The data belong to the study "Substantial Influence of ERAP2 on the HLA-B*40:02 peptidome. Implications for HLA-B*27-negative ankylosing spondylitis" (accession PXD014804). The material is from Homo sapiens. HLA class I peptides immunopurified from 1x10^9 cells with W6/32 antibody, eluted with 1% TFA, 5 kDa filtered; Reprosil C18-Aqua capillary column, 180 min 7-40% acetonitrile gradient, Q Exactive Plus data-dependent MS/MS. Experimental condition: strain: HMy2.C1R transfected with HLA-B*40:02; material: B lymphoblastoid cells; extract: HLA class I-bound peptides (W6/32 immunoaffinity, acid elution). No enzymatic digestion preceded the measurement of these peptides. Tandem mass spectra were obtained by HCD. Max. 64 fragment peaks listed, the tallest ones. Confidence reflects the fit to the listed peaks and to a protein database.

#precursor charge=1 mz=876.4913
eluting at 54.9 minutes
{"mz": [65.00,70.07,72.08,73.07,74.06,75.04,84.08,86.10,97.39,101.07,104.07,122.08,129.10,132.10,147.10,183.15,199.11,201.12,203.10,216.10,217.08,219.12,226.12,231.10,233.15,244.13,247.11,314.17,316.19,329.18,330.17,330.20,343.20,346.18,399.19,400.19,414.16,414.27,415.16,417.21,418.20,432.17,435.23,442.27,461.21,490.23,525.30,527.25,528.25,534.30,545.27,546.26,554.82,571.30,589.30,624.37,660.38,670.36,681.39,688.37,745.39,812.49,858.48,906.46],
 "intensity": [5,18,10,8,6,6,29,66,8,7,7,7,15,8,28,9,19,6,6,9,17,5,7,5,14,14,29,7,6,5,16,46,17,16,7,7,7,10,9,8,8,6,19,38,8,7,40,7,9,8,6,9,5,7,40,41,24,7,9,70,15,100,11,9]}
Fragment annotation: {"132.10": "y1 +L", "435.23": "y4 +M(ox)VG", "534.30": "y5 +V", "244.13": "b2 +KD", "343.20": "b3 +V", "442.27": "b4 +V", "589.30": "b5 +M(ox)", "688.37": "b6 +V", "745.39": "b7 +G", "525.30": "b5-CH4SO", "624.37": "b6-CH4SO", "670.36": "b6-H2O", "414.27": "a4", "660.38": "a6", "812.49": "precursor-CH4SO", "858.48": "precursor-H2O", "314.17": "internal DVV", "346.18": "internal VVM(ox)", "461.21": "internal DVVM(ox)", "72.08": "immonium V", "84.08": "immonium K-NH3", "86.10": "immonium L/I"}
Call: KDVVM(ox)VGL
Confidence: 90%
Elemental formula: C38H69N9O12S
Calculated monoisotopic mass: 875.4786 Da
Matched intensity: 58%
Taxon: Homo sapiens
Measured neutral mass: 875.484 Da
Order taken from the database: K1-D2